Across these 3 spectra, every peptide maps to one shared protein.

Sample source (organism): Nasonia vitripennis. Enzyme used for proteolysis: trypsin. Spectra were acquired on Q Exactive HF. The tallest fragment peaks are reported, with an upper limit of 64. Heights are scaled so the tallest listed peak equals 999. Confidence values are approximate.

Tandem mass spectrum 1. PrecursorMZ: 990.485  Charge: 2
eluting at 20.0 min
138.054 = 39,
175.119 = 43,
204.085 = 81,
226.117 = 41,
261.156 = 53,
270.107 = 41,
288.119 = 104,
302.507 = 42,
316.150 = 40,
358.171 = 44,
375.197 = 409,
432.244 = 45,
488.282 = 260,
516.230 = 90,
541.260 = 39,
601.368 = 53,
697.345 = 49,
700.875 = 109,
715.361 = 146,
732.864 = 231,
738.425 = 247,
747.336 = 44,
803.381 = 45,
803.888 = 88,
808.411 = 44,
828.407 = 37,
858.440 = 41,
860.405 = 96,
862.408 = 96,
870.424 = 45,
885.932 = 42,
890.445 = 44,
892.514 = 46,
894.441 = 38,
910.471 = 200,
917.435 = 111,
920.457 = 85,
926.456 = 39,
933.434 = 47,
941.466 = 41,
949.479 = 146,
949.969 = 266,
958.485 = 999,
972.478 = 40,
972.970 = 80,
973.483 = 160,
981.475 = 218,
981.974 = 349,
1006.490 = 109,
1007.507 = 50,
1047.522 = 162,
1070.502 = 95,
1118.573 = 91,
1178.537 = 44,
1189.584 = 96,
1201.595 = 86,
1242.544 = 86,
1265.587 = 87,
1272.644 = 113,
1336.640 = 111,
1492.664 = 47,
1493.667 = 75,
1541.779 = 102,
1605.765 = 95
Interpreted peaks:
* 261.156 = y2
* 375.197 = y3
* 488.282 = y4
* 601.368 = y5
* 738.425 = y6
* 910.471 = y8
* 1047.522 = y9
* 1118.573 = y10
* 1265.587 = y11
* 1336.640 = y12
* 732.864 = y13 2+
* 890.445 = y16 2+
* 288.119 = b3
* 516.230 = b5
* 715.361 = b7
* 862.408 = b8
* 933.434 = b9
* 1070.502 = b10
* 1242.544 = b12
* 1492.664 = b14
* 1605.765 = b15
* 803.381 = b15 2+
* 860.405 = b16 2+
* 917.435 = b17 2+
* 358.171 = y3-NH3
* 1272.644 = y12-CH4SO
* 700.875 = y13-CH4SO 2+
* 858.440 = y16-CH4SO 2+
* 270.107 = b3-H2O
* 697.345 = b7-H2O
* 1006.490 = b10-CH4SO
* 1178.537 = b12-CH4SO
* 1541.779 = b15-CH4SO
* 958.485 = prec-CH4SO 2+
* 981.475 = prec-H2O 2+
* 981.974 = prec-NH3 2+
* 316.150 = int. SLD
* 1493.667 = b14 iso1
Proposed peptide: AESLDKAM(ox)AHGDHIINNK (prob. 0.99)

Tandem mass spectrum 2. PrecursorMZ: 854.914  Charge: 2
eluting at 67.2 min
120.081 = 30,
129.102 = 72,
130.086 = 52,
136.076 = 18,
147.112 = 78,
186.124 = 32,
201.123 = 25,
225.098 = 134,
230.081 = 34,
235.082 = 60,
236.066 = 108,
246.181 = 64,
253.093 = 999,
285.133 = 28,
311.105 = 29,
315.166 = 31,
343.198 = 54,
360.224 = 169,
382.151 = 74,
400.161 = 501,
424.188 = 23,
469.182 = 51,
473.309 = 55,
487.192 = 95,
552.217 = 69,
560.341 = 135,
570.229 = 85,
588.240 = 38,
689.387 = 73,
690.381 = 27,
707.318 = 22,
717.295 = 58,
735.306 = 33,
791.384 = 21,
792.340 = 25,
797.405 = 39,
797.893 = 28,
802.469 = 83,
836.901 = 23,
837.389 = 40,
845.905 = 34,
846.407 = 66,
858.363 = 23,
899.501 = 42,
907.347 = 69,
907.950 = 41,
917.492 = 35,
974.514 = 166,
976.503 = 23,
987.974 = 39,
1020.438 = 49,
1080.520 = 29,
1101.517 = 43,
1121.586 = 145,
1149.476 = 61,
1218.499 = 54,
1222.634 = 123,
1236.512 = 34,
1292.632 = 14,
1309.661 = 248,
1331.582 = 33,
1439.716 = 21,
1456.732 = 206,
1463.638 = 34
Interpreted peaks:
* 147.112 = y1
* 246.181 = y2
* 360.224 = y3
* 473.309 = y4
* 560.341 = y5
* 689.387 = y6
* 802.469 = y7
* 917.492 = y8
* 974.514 = y9
* 1121.586 = y10
* 1222.634 = y11
* 1309.661 = y12
* 1456.732 = y13
* 797.405 = y14 2+
* 253.093 = b2
* 400.161 = b3
* 487.192 = b4
* 588.240 = b5
* 735.306 = b6
* 792.340 = b7
* 907.347 = b8
* 1020.438 = b9
* 1149.476 = b10
* 1236.512 = b11
* 1463.638 = b13
* 129.102 = y1-H2O
* 130.086 = y1-NH3
* 343.198 = y3-NH3
* 1292.632 = y12-NH3
* 1439.716 = y13-NH3
* 235.082 = b2-H2O
* 382.151 = b3-H2O
* 469.182 = b4-H2O
* 570.229 = b5-H2O
* 717.295 = b6-H2O
* 1218.499 = b11-H2O
* 1331.582 = b12-H2O
* 225.098 = a2
* 707.318 = a6
* 845.905 = prec-H2O 2+
* 846.407 = prec-NH3 2+
* 201.123 = int. SI
* 285.133 = int. HF
* 315.166 = int. SIN
* 120.081 = Imm-F
Proposed peptide: DHFSTFGDIESINVK (prob. 0.99)

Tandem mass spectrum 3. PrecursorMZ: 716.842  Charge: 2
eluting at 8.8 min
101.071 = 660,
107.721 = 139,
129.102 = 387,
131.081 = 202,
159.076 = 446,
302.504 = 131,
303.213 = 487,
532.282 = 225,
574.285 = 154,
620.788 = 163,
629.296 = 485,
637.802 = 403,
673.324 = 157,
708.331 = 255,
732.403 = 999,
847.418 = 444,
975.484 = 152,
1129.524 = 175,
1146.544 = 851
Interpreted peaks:
* 303.213 = y2
* 532.282 = y4
* 732.403 = y6
* 847.418 = y7
* 975.484 = y8
* 1146.544 = y10
* 637.802 = y11 2+
* 673.324 = y12 2+
* 159.076 = b2
* 129.102 = y1-H2O
* 1129.524 = y10-NH3
* 629.296 = y11-NH3 2+
* 131.081 = a2
* 708.331 = prec-NH3 2+
* 101.071 = Imm-Q
Proposed peptide: SAQGNQDSLNDRK (prob. 0.99)

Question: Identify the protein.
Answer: RRM domain-containing protein (100120768, A0A7M7LRB5).

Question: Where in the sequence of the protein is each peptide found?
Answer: SAQGNQDSLNDRK (45-57), DHFSTFGDIESINVK (74-88), AESLDKAMAHGDHIINNK (107-124).

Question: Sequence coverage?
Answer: They cover 13% of the protein, 46 of its 358 residues.